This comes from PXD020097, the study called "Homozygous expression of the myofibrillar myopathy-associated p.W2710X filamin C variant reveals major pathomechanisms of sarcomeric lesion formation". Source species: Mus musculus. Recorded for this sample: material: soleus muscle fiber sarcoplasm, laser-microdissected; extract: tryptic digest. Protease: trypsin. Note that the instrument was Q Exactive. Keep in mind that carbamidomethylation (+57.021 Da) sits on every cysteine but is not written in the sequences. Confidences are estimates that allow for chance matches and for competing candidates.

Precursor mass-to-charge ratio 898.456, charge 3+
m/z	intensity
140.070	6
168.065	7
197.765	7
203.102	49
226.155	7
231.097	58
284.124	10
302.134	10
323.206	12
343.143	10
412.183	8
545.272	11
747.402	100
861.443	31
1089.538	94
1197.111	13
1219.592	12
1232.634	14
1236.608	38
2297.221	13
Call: TEAGATLTVKEDQIFPMNPPKYDK
Est. probability: 0.90
Modified residues: none | Explained intensity: 86% | Backbone bonds with an ion: 6 of 23 | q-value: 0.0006 | From protein: Myosin-2 (Myh2, G3UW82) | Protein positions: 64-87 | Organism: Mus musculus | Neutral mass: 2692.346 Da
Explained peaks: a_2 (203.102), PK internal (226.155), b_2 (231.097), b_3-H2O (284.124), b_3 (302.134), PPK internal (323.206), PMN internal (343.143), b_5-H2O (412.183), y_9++ (545.272), y_6 (747.402), y_7 (861.443), y_9 (1089.538), y_10 (1236.608)